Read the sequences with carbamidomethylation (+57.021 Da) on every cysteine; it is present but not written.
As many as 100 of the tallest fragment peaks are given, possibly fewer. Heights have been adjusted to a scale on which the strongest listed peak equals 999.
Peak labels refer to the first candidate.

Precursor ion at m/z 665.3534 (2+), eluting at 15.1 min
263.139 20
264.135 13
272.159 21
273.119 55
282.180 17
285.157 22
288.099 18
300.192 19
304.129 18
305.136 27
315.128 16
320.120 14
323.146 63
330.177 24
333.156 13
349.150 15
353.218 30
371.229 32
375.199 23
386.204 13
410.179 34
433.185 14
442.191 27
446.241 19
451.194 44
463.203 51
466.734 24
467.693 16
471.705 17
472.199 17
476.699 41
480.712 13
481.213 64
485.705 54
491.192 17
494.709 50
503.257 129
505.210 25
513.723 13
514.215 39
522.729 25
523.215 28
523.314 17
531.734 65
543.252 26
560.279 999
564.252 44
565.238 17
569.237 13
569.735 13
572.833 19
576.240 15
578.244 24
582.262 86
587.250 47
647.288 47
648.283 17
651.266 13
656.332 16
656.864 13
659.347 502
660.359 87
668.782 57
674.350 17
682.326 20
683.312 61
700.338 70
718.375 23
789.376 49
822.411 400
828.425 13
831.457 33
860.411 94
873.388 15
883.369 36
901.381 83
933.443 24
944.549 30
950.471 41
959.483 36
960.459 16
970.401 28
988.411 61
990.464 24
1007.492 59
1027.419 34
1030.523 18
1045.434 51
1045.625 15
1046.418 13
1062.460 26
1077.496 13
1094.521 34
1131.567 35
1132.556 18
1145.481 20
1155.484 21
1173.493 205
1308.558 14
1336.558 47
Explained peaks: 674.350 [y(6)], 789.376 [y(7) +N(deam)], 860.411 [y(8) +A], 959.483 [y(9) +V], 1030.523 [y(10) +A], 1131.567 [y(11) +T], 300.192 [b(3) +VVT], 371.229 [b(4) +A], 656.332 [y(6)-H2O], 282.180 [b(3)-H2O], 353.218 [b(4)-H2O]
Top hit: VVTAVAN(deam)GDLNQK
ID confidence: 85%
Close rivals: another sequence or form (15%)
Modified residues: deamidation on N7 | Formula: C56H96N16O21 | Precursor error: -1.0 ppm | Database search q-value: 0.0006 | Precursor neutral mass: 1328.692 Da

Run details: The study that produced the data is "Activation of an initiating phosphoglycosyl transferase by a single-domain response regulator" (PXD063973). The specimen is from Myxococcus xanthus DK 1622. Experimental condition: strain: DK1622 background; material: cells. Enzymatic digestion was performed using trypsin. Spectra were acquired by HCD fragmentation; the instrument was Orbitrap Exploris 480.